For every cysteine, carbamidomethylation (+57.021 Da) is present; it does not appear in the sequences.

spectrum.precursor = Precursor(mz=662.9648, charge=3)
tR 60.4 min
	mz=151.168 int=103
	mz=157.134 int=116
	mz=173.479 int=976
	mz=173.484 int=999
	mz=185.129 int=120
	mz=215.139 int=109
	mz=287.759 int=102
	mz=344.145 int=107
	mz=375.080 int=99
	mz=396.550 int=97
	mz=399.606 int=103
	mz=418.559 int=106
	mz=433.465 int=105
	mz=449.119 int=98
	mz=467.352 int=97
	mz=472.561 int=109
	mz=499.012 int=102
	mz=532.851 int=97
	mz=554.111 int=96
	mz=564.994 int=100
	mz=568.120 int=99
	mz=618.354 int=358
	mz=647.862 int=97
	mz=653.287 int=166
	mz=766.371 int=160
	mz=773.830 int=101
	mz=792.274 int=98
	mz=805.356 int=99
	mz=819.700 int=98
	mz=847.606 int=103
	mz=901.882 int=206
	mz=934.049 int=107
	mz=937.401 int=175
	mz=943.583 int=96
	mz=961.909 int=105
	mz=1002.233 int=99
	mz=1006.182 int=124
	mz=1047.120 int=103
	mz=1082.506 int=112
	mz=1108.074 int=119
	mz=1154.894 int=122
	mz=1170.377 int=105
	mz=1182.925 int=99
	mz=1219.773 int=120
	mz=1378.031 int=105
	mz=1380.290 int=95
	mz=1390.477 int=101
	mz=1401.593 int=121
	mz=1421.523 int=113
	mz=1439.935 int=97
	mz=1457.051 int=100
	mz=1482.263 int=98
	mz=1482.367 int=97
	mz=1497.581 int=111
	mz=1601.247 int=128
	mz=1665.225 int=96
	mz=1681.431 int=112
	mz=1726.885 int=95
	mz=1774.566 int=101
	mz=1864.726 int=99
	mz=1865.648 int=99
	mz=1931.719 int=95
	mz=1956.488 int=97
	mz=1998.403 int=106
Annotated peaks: y14++ = 901.882, y15++ = 937.401, b2 = 185.129, a2 = 157.134
First choice: LAEQAERYDEMVEEM[Oxidation]K - less likely; or LAEQAERYDEM[Oxidation]VEEMK - less likely

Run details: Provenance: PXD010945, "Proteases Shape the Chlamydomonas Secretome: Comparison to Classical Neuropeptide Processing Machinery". Species of origin: Chlamydomonas reinhardtii. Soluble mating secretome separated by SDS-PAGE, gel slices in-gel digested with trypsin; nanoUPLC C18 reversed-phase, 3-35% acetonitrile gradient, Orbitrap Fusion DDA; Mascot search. The sample: material: soluble secretome of mating gametes; extract: SDS-PAGE gel slice, tryptic digest. Digested with trypsin. Acquisition details: instrument Orbitrap Fusion, fragmentation HCD.